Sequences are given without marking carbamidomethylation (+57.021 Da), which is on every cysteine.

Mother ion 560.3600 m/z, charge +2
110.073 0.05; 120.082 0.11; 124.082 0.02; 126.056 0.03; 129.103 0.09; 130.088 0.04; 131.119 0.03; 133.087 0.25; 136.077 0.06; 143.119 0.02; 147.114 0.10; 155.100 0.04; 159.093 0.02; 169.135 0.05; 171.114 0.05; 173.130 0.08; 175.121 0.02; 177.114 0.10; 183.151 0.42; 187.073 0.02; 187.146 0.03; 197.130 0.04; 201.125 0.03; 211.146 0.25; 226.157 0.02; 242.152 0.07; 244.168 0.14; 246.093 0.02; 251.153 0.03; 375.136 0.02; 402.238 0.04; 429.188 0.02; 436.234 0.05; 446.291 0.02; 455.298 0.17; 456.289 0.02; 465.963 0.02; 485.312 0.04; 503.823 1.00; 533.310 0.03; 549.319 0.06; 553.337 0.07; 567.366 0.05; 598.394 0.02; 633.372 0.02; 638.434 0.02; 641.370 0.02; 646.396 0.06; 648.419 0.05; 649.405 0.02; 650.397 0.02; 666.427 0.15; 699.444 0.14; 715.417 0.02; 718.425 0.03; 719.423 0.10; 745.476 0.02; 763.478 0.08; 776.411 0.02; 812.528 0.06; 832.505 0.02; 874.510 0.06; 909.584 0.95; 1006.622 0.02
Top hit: LPPLTIQLPK
Assignment confidence: near certain, 99%
PTMs: none
Error: -0.8 ppm
Matched intensity: 67%
From protein: Fibroleukin (FGL2, Q14314)
Position in protein: 61-70
Precursor neutral mass: 1118.705 Da
Order not shown by the fragments: none
Assigned peaks: 147.114 [y1] | 244.168 [y2] | 485.312 [y4] | 598.394 [y5] | 699.444 [y6] | 812.528 [y7] | 909.584 [y8] | 455.298 [y8++] | 503.823 [y9++] | 211.146 [b2] | 763.478 [b7] | 129.103 [y1-H2O] | 130.088 [y1-NH3] | 226.157 [y2-H2O] | 446.291 [y8-H2O++] | 183.151 [a2] | 242.152 [internal IQ] | 456.289 [internal LTIQ] | 553.337 [internal PLTIQ] | 666.427 [internal PLTIQL]

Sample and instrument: Origin (species): Homo sapiens. Fragmentation type: HCD.